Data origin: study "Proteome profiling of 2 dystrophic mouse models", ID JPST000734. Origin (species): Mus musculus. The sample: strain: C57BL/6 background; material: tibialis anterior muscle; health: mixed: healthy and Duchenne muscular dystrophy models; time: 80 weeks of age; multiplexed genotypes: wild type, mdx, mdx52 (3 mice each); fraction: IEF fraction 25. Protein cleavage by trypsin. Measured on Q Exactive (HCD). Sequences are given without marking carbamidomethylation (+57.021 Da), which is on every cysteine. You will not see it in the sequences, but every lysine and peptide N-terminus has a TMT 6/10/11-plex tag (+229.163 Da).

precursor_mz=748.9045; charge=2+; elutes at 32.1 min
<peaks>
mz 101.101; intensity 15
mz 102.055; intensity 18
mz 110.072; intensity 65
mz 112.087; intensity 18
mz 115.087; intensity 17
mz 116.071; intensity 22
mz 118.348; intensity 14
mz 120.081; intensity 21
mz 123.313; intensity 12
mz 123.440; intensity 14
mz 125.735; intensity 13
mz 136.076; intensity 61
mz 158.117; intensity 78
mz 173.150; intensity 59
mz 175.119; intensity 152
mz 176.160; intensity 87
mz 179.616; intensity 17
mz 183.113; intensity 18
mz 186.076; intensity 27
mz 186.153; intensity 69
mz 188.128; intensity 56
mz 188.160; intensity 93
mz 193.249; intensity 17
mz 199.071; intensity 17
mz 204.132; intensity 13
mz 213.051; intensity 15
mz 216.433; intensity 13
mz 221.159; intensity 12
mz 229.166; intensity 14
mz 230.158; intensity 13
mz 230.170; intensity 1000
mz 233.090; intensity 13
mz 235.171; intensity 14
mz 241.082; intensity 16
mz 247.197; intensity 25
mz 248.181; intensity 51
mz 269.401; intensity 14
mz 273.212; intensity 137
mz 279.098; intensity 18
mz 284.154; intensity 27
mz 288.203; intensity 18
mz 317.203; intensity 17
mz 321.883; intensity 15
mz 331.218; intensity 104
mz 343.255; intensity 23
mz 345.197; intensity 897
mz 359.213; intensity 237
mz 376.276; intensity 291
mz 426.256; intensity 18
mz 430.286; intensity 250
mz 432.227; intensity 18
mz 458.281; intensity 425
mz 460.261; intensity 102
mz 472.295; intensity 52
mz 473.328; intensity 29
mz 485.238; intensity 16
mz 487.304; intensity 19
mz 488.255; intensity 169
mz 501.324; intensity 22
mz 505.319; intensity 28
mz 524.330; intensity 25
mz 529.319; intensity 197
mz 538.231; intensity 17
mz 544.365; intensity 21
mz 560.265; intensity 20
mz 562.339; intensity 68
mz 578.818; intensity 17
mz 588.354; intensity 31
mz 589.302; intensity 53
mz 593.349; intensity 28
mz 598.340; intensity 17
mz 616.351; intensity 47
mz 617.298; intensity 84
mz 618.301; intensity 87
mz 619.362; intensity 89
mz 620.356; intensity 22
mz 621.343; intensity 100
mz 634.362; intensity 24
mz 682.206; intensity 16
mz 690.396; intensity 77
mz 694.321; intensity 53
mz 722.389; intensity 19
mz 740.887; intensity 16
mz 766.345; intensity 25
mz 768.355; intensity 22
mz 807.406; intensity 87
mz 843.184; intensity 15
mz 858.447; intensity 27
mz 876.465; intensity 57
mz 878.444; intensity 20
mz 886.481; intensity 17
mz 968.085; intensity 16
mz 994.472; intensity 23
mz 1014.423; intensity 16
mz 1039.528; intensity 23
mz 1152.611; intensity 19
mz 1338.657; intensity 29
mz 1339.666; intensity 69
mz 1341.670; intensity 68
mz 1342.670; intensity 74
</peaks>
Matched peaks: 376.276 = y1 +K, 505.319 = y2 +E, 562.339 = y3 +G, 619.362 = y4 +G, 690.396 = y5 +A, 876.465 = y7 +EG, 1039.528 = y8 +Y, 1152.611 = y9 +L, 345.197 = b1 +D, 458.281 = b2 +L, 621.343 = b3 +Y, 807.406 = b5 +EG, 878.444 = b6 +A, 487.304 = y2-H2O, 858.447 = y7-H2O, 317.203 = a1, 430.286 = a2, 593.349 = a3, 102.055 = immonium E, 136.076 = immonium Y, 230.170 = whole tag
Candidates, best first:
1) DLYEGAGGEK: 0.99
Chemical formula: C60[13C]8H107N13[15N]2O22
Precursor error: +1.4 ppm
Cleavages seen: 8 of 9
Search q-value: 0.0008
Protein match: Cardiomyopathy-associated protein 5 (Cmya5, E9QLJ0)
Protein positions: 2810-2819
Species: Mus musculus
Measured neutral mass: 1495.794 Da
Order not shown by the fragments: E4-G5